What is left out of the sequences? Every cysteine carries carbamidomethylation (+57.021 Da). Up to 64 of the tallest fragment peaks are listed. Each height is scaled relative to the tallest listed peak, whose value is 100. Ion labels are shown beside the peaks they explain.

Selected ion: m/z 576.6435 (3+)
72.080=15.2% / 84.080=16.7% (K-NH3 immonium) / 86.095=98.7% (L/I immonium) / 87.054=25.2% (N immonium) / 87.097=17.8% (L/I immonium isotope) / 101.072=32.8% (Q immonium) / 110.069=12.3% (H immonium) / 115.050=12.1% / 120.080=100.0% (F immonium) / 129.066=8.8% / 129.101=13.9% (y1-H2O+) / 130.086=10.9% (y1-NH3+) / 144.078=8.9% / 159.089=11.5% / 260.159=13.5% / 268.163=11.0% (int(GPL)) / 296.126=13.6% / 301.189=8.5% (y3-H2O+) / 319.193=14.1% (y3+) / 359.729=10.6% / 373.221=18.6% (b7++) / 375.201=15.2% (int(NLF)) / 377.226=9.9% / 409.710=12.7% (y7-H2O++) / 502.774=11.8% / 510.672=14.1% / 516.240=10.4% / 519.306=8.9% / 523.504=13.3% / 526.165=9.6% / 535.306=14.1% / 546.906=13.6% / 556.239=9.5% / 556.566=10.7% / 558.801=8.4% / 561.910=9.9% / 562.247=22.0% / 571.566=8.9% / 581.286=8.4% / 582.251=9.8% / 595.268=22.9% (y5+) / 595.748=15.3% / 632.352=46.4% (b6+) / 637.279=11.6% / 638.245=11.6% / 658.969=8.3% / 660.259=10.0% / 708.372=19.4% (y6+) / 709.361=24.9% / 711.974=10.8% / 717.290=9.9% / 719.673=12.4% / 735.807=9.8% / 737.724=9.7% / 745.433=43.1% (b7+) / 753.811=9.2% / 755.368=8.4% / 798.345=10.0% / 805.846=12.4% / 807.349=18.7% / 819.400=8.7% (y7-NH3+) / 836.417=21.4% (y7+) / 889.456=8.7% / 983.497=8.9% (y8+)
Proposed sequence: HGPLLNLFQIEM[+15.9949]TAK
Reliability: 0.90
Runners-up: none close
Modified residues: oxidation on M12 | Formula: C78H126N20O22S | Theoretical neutral mass: 1726.9076 Da | Matched intensity: 54% | Bond coverage: 6 of 14 | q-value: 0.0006 | Source protein: ABC transporter substrate-binding protein (HFX_1687, I3R583) | Residues: 347-361 | Protein's organism: Haloferax mediterranei | Neutral mass: 1726.909 Da | Stretches of unproven order: H1-N6, E11-M12, T13-K15

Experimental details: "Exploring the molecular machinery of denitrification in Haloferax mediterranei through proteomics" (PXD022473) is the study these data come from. Source organism: Haloferax mediterranei ATCC 33500. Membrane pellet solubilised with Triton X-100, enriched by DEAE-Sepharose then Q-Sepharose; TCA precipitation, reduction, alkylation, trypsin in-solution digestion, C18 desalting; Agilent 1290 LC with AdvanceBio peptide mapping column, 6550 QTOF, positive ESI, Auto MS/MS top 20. Sample details: strain: R-4 (ATCC 33500); material: membrane fraction (detergent micelles); genotype: wild type; treatment: anaerobic with 50 mM nitrate (denitrifying); time: 6 days anaerobic incubation; medium: 20% salt water with 0.5% yeast extract; extract: Triton X-100 solubilised membrane proteins; method: reversed-phase peptide LC, positive ESI QTOF, Auto MS/MS. The digesting enzyme was trypsin. Ion dissociation was performed by CID.